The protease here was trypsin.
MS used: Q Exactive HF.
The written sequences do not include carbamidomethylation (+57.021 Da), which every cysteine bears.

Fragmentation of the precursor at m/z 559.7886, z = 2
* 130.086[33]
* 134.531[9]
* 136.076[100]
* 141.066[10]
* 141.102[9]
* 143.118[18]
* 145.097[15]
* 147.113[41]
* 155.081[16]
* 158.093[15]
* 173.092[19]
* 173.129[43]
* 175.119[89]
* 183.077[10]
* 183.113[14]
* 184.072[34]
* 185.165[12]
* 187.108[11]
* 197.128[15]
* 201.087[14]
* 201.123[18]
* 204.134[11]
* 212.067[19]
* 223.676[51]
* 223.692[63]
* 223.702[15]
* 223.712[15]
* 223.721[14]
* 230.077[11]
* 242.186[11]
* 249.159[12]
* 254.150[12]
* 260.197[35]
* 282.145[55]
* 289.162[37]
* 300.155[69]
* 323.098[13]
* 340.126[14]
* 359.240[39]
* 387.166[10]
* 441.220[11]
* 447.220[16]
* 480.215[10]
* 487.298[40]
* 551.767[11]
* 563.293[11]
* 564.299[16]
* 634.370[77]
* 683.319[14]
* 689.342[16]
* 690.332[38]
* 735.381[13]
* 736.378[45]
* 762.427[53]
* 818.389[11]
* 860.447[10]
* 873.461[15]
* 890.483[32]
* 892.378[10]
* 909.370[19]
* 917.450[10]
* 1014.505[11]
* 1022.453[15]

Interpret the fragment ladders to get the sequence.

Precursor m/z = 559.7886, charge = 2+, neutral mass = 1117.563 Da.

y ions: C-terminus first, starting mass water plus a proton (19.018):
y1 175.119: +156.101 = R
y3 359.240: +184.121 = a gap (could be A + L/I, in either order)
y4 487.298: +128.058 = Q
y5 634.370: +147.072 = F
y6 762.427: +128.057 = Q
y7 890.483: +128.056 = Q
MH+ exceeds the last y ion by 228.09, corresponding to a gap (could be M + P, or N + N, in either order)

Reading, N- to C-terminus: {228.09}QQFQ{184.121}R (unresolved stretches are given as masses).

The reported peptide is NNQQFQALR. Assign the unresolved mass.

Gap 228.09 -> NN (228.086)
Gap 184.121 -> AL (184.121)
Its calculated mass is 1117.563 Da, and the precursor gives 1117.563.

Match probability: 99%
Peak labels: y1-NH3 158.09, y1 175.12, b2-NH3 212.07, b3-NH3 340.13, y3 359.24, y4 487.30, y5 634.37, y6 762.43, y7-NH3 873.46, y7 890.48